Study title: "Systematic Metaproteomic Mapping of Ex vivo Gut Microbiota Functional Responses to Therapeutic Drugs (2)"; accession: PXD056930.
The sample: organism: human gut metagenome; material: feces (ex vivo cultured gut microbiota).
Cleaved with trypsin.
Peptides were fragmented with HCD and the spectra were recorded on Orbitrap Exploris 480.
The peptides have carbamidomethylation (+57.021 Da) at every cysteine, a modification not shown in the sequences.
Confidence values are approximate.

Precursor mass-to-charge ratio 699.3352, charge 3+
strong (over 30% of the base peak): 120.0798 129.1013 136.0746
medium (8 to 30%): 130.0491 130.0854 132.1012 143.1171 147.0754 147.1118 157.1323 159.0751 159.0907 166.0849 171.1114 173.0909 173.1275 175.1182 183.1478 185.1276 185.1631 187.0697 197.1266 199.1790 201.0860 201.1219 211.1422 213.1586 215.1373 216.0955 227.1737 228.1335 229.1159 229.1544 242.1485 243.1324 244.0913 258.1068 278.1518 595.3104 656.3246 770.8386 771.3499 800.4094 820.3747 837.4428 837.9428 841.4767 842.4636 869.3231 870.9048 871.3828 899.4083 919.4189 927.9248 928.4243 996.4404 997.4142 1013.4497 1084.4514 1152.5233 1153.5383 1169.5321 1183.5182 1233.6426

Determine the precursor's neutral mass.
2094.984 Da = 3 × (m/z − 1.00728).

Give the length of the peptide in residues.
It has 19 residues.

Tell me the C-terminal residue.
K, lysine.

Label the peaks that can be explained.
| m/z | ion |
|---|---|
| 147.11 | y1 |
| 278.15 | y2 |
| 869.32 | y7 |
| 997.41 | y8 |
| 1084.45 | y9 |
| 1183.52 | y10 |
| 770.84 | y13^2+ |
| 820.37 | y14^2+ |
| 870.90 | y15^2+ |
| 927.92 | y16^2+ |
| 242.15 | b3 |
| 129.10 | y1-H2O |
| 130.09 | y1-NH3 |
| 919.42 | y16-NH3^2+ |
| 771.35 | b15-NH3^2+ |
| 928.42 | y16^2+ iso1 |

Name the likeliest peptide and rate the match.
AGINTVEDLVSKSEDEMMK
ID confidence: 99%

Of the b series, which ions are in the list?
b3.

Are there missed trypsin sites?
n = 1; after K12.

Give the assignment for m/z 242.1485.
m/z 242.1485 represents b3, namely the first 3 residues (AGI), charge 1+.

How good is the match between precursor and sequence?
m/z calculated: 699.3344. Resulting error: +1.2 ppm.